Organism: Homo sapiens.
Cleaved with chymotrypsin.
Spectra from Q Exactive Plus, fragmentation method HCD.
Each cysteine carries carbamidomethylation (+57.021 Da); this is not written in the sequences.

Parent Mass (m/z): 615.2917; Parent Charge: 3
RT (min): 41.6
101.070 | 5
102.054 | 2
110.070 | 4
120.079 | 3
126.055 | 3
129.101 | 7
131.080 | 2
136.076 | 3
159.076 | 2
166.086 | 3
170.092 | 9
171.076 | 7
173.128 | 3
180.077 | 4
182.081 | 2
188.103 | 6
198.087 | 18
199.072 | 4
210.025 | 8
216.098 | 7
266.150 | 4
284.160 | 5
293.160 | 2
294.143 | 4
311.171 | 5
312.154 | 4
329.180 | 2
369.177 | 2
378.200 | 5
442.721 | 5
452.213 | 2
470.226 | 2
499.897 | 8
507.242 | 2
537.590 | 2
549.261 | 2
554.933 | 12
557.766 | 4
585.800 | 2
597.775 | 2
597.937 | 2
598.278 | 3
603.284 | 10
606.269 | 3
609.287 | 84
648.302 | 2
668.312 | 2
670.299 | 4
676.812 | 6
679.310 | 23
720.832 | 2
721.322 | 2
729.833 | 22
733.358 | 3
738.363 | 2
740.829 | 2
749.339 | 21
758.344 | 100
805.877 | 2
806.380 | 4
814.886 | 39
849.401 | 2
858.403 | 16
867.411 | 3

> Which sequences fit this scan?
1. QSIGTENTEENRRFY, probability 99%

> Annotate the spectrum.
y1 (182.081), y5 2+ (378.200), y6 2+ (442.721), y7 2+ (507.242), y8 2+ (557.766), y10 2+ (679.310), y11 2+ (729.833), y12 2+ (758.344), y13 2+ (814.886), y14 2+ (858.403), b2 (216.098), b3 (329.180), y5-NH3 (738.363), y6-NH3 (867.411), y9-NH3 2+ (606.269), y10-H2O 2+ (670.299), y11-H2O 2+ (720.832), y11-NH3 2+ (721.322), y12-H2O 2+ (749.339), y13-H2O 2+ (805.877), y13-NH3 2+ (806.380), y14-H2O 2+ (849.401), b2-H2O (198.087), b2-NH3 (199.072), b3-H2O (311.171), b3-NH3 (312.154), b4-NH3 (369.177), b5-NH3 (470.226), b6-H2O (598.278), a1 (101.070), a2 (188.103), precursor-H2O 3+ (609.287), int(GT-CO) (131.080), int(GT) (159.076), Imm-E (102.054), Imm-F (120.079), Imm-Y (136.076)

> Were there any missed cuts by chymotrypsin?
1 missed: after F14.

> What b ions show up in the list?
b2 and b3.

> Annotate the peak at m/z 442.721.
The peak at m/z 442.721 is assigned to y6 2+, which represents the last 6 residues (ENRRFY), charge 2+.

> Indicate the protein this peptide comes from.
Fructose-bisphosphate aldolase A (ALDOA, P04075), residues 45 to 59.